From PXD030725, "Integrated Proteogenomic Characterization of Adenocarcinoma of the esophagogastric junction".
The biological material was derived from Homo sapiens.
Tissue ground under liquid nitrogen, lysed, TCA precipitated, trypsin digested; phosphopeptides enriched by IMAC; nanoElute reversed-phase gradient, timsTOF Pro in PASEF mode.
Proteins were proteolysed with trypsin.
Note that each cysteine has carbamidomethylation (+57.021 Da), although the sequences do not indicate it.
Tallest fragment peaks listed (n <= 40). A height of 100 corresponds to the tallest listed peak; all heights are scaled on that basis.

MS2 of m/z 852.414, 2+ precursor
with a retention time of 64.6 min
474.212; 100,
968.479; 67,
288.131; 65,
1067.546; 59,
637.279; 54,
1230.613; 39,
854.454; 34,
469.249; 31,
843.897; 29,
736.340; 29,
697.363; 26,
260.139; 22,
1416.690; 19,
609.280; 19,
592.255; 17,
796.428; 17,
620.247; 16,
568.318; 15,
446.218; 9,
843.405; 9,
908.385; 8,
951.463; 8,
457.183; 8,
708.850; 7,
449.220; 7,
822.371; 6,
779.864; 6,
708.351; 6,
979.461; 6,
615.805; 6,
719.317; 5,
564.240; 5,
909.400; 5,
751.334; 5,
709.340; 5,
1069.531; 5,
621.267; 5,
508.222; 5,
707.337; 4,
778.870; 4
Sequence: [Delta:H(2)C(2)]-FNWYVDGVEVHNAK (confidence 75%); else something unlisted (confidence 25%)
Neutral mass: 1702.813 Da
Assignments:
469.25,y4
568.32,y5
697.36,y6
796.43,y7
968.48,y9
1067.55,y10
1230.61,y11
615.81,y11(2+)
1416.69,y12
708.85,y12(2+)
288.13,b2
474.21,b3
637.28,b4
736.34,b5
908.39,b7
951.46,y9-NH3
457.18,b3-NH3
620.25,b4-NH3
719.32,b5-NH3
260.14,a2
446.22,a3
609.28,a4
708.35,a5
843.41,precursor-H2O(2+)
843.90,precursor-NH3(2+)
449.22,int. WYV
564.24,int. WYVD